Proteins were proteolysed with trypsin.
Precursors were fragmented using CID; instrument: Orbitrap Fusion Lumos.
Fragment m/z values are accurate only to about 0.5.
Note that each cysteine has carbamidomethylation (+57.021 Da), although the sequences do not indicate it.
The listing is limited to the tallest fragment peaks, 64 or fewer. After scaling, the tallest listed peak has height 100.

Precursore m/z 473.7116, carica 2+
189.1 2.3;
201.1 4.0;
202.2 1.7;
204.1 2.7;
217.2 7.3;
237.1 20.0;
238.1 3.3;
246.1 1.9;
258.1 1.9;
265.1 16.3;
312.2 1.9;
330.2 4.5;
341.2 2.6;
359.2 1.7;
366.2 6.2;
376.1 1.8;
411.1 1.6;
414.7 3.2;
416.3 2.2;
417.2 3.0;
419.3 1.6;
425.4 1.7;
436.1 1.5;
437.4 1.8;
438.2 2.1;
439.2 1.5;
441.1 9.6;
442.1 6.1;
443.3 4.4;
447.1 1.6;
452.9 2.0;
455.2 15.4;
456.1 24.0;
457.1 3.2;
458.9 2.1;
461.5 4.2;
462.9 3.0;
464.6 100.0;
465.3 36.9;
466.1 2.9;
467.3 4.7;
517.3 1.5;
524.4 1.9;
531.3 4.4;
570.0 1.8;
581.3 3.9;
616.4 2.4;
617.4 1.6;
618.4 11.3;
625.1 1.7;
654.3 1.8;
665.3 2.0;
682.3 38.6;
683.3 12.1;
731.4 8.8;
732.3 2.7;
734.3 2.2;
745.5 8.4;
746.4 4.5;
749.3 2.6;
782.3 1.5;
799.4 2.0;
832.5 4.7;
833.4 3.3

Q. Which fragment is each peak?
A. 204.1 [y2], 581.3 [y5], 682.3 [y6], 265.1 [b2], 366.2 [b3], 416.3 [y4-18], 417.2 [y4-17], 665.3 [y6-17], 237.1 [a2], 464.6 [precursor-18^2+], 683.3 [y6 isotope]

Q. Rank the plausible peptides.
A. TYTFDDGK - probable

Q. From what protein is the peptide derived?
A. Collagenase ColH (colH, Q46085, Hathewaya histolytica), residues 346 to 353.

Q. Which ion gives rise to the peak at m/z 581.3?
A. At m/z 581.3: y5, corresponding to the last 5 residues (FDDGK), charge 1+.

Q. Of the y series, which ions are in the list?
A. y2, y5 and y6.